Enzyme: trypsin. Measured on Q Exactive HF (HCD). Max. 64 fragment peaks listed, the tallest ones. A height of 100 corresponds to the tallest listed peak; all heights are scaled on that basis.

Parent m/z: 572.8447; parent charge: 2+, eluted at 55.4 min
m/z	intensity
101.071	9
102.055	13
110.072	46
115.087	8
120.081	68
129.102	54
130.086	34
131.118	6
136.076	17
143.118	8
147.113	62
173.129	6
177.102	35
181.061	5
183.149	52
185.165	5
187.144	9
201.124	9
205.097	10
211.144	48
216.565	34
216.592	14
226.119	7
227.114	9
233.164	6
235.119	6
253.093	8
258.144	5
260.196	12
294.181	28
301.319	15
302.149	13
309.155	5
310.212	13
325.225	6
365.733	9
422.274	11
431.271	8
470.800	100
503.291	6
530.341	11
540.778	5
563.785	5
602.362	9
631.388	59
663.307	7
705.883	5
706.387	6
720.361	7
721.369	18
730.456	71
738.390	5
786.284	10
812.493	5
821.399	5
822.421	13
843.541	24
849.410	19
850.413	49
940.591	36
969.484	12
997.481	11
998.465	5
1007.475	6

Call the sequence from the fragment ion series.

The precursor at m/z 572.8447 with charge 2+ has a neutral mass of 1143.675 Da.

y-ion series, C-terminus onward, starting at 19.018 (water plus a proton):
y1 147.113: +128.095 = K
y3 431.271: +284.158 = a gap consistent with Q + R
y4 530.341: +99.070 = V
y5 631.388: +101.047 = T
y6 730.456: +99.068 = V
y7 843.541: +113.085 = L/I
y8 940.591: +97.050 = P
Interval from the last y ion to the full peptide (MH+): 204.09 = a gap consistent with F + G

b series | from N-terminus | start H+ (1.007):
b2 205.097: +204.090 = a gap consistent with F + G
b3 302.149: +97.052 = P

Sequence with mass gaps: <204.090>PLVTV<284.158>K. Read L as L or I.

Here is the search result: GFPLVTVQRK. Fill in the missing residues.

GF weighs 204.090, for the gap of 204.090.
QR weighs 284.160, for the gap of 284.158.
Its calculated mass is 1143.676 Da, and the precursor gives 1143.675.

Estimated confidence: confident, 99%
Fragment matches: 101.071 = Imm-Q, 120.081 = Imm-F, 129.102 = y1-H2O, 130.086 = y1-NH3, 147.113 = y1, 173.129 = int. VT-CO, 177.102 = a2, 183.149 = int. PL-CO, 201.124 = int. VT, 205.097 = b2, 211.144 = int. PL, 302.149 = b3, 310.212 = int. PLV, 365.733 = y6²⁺, 422.274 = y7²⁺, 431.271 = y3, 470.800 = y8²⁺, 530.341 = y4, 631.388 = y5, 730.456 = y6, 843.541 = y7, 940.591 = y8